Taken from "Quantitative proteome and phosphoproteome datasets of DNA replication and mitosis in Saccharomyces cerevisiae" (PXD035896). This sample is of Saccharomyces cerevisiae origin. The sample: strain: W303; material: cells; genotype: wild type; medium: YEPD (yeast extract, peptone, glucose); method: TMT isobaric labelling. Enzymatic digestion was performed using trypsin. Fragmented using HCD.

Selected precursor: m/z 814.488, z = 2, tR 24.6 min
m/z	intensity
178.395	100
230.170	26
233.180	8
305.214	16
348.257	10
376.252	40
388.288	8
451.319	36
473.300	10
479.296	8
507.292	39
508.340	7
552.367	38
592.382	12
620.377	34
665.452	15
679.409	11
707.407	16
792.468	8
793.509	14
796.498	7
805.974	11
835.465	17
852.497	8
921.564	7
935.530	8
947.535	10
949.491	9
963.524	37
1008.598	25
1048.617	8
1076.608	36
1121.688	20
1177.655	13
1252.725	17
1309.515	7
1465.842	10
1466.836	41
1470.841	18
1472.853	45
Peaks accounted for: 451.319 [y1], 552.367 [y2], 665.452 [y3], 793.509 [y4], 921.564 [y5], 1008.598 [y6], 1121.688 [y7], 1252.725 [y8], 376.252 [b1], 507.292 [b2], 620.377 [b3], 707.407 [b4], 835.465 [b5], 963.524 [b6], 1076.608 [b7], 1177.655 [b8], 348.257 [a1], 479.296 [a2], 592.382 [a3], 679.409 [a4], 935.530 [a6], 1048.617 [a7], 805.974 [p-17^2], 305.214 [cleaved tag]
Best candidate: (+304.21)-AMLSQQITK(+304.21) (confidence 99%)
Chemical formula: C59[13C]14H128N14[15N]4O20S; Explained intensity: 60%; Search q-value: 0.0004; Order not shown by the fragments: none